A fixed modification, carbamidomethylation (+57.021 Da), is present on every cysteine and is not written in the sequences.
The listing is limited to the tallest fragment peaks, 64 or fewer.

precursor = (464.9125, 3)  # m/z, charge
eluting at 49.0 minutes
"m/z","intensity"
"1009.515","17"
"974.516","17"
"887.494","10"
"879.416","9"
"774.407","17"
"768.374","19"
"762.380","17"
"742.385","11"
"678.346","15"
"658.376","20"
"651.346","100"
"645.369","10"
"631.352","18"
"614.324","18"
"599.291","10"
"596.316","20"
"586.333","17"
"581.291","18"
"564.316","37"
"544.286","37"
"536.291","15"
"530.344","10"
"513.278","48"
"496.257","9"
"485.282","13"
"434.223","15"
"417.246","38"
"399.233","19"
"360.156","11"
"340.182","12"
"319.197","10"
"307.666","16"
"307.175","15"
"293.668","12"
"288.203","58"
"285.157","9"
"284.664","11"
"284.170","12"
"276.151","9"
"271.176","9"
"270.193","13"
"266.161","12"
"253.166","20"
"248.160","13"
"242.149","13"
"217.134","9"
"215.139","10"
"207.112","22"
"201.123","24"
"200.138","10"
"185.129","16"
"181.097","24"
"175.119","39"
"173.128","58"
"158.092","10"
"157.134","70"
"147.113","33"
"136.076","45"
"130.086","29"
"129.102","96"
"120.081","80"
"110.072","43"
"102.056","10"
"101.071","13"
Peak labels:
m/z 175.12: y1 +R
m/z 288.20: y2 +I
m/z 417.25: y3 +E
m/z 564.32: y4 +F
m/z 651.35: y5 +S
m/z 270.19: b2 +LR
m/z 399.23: b3 +E
m/z 513.28: b4 +N
m/z 614.32: b5 +T
m/z 307.67: b5 2+
m/z 742.39: b6 +Q
m/z 158.09: y1-NH3
m/z 271.18: y2-NH3
m/z 762.38: y6-NH3
m/z 253.17: b2-NH3
m/z 596.32: b5-H2O
m/z 485.28: a4
m/z 586.33: a5
m/z 101.07: immonium Q
m/z 102.06: immonium E
m/z 120.08: immonium F
Peptide: LRENTQSFEIR, firm
Precursor mass error: -0.0 ppm; Share of listed intensity explained: 40%; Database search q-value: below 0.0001; Protein match: Uncharacterized protein (HCBAA847_1511, A0AAI8QGK1); Protein positions: 65-75; Residues the ladder does not order: L1-R2

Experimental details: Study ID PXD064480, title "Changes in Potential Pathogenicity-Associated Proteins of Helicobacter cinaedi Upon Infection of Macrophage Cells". Derived from Helicobacter cinaedi CCUG 18818 = ATCC BAA-847. Recorded for this sample: strain: ATCC BAA-847. Peptides were generated by digestion with trypsin. Source instrument: Q Exactive HF.